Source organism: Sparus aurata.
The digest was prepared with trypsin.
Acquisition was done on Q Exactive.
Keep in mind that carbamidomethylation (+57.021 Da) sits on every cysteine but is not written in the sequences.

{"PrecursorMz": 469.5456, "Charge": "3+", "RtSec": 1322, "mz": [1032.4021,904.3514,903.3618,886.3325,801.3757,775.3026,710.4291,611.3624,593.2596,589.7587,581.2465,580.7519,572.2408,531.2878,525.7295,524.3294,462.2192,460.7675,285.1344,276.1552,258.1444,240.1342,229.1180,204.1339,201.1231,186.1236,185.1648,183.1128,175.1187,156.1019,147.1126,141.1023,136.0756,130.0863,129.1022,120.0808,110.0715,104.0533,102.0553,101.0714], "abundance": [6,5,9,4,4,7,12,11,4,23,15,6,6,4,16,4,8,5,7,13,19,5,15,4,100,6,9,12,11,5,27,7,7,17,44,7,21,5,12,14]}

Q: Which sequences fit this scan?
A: DLQGRDEMGEEK
Certainty: 99%

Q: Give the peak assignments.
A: 101.0714 imm Q, 102.0553 imm E, 104.0533 imm M, 129.1022 y1-H2O, 130.0863 y1-NH3, 147.1126 y1, 201.1231 a2, 229.1180 b2, 258.1444 y2-H2O, 276.1552 y2, 462.2192 y4, 525.7295 y9^2, 580.7519 y10-H2O^2, 581.2465 y10-NH3^2, 589.7587 y10^2, 593.2596 y5

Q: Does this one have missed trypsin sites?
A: missed=1; after R5.